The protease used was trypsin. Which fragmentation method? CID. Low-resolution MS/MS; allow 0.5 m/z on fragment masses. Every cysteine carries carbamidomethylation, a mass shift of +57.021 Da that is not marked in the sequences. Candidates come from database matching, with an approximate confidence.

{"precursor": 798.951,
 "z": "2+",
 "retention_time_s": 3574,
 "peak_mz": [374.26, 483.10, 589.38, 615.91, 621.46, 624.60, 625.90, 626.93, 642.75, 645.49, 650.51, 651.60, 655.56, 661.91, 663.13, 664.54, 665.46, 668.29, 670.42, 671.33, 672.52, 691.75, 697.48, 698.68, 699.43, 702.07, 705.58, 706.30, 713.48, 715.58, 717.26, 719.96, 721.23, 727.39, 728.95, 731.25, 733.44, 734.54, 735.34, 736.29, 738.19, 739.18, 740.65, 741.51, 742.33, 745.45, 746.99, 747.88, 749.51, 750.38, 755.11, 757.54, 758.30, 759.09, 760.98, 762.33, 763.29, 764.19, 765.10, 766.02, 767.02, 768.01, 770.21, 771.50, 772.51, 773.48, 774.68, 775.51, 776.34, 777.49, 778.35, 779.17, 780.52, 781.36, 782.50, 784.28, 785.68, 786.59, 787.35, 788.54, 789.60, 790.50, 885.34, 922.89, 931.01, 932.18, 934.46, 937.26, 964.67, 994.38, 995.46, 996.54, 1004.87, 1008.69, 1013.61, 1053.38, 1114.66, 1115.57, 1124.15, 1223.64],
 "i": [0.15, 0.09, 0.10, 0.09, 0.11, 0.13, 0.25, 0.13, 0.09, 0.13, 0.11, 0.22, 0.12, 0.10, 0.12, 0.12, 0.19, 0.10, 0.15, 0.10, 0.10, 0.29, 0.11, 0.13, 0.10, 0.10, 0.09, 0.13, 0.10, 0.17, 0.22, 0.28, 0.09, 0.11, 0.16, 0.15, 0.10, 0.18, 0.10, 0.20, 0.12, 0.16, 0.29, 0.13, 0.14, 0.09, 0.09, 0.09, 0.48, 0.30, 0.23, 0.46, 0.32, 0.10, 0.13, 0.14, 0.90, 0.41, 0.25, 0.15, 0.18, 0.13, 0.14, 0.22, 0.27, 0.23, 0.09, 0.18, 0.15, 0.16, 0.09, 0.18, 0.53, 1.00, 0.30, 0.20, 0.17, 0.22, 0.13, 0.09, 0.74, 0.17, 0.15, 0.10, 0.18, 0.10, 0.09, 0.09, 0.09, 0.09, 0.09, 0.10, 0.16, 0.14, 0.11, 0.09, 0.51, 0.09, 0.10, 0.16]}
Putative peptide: TGGPGITQADLLVINK
Match confidence: secure, 99%
Not ruled out: nothing close
Monoisotopic mass: 1595.8883 Da | Intensity explained: 11% | Backbone bonds with an ion: 4 of 15 | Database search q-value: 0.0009 | Measured neutral mass: 1595.887 Da
Identified fragments: 374.26 (y3) | 483.10 (b6) | 699.43 (y6) | 789.60 (prec-H2O^2) | 1013.61 (y9) | 1114.66 (y10) | 1115.57 (y10 iso1) | 1223.64 (b13)